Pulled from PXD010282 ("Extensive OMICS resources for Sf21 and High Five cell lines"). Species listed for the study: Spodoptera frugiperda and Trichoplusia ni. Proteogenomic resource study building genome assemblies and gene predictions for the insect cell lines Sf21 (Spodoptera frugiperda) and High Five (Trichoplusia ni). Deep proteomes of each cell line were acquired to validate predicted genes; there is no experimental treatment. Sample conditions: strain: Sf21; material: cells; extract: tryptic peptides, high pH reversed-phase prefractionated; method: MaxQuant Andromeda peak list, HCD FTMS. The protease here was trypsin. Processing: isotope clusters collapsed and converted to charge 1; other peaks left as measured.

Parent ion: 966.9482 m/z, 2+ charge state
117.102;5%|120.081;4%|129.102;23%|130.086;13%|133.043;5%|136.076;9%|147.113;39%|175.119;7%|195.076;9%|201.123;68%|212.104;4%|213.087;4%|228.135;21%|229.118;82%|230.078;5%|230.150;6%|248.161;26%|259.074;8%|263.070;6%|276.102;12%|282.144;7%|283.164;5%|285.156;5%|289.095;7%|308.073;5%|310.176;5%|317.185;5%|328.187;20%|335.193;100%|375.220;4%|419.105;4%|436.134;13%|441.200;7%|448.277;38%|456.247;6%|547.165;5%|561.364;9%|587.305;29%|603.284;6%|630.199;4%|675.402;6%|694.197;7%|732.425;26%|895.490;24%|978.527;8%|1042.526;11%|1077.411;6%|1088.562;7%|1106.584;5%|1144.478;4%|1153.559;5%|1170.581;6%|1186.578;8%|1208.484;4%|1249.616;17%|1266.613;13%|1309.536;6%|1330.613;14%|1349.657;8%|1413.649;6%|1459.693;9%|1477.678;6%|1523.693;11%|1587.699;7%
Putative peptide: DLVQM(+15.99)C(+57.02)QM(+15.99)YGNIISTK
Est. probability: 99%
Runners-up: nothing close
PTMs: oxidation on M5, carbamidomethylation on C6 and oxidation on M8 | Error: +1.4 ppm | Cleavages seen: 14 of 15 | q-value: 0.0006 | Residues whose order the peaks leave open: D1-L2
Fragment ions:
129.102,y1-H2O
130.086,y1-NH3
133.043,imm. C(cam)
136.076,imm. Y
147.113,y1
201.123,a2
228.135,internal-VQ
229.118,b2
230.150,y2-H2O
248.161,y2
276.102,internal-QM(+15.99)
285.156,internal-GNI
289.095,internal-C(+57.02)Q
308.073,internal-M(+15.99)C(+57.02)
310.176,b3-H2O
317.185,y3-H2O
328.187,b3
335.193,y3
436.134,internal-QM(+15.99)C(+57.02)
448.277,y4
456.247,b4
561.364,y5
603.284,b5
675.402,y6
732.425,y7
895.490,y8
978.527,y9-CH4SO
1042.526,y9
1106.584,y10-CH4SO
1153.559,y10-NH3
1170.581,y10
1266.613,y11-CH4SO
1330.613,y11
1413.649,y12-CH4SO
1587.699,y13-H2O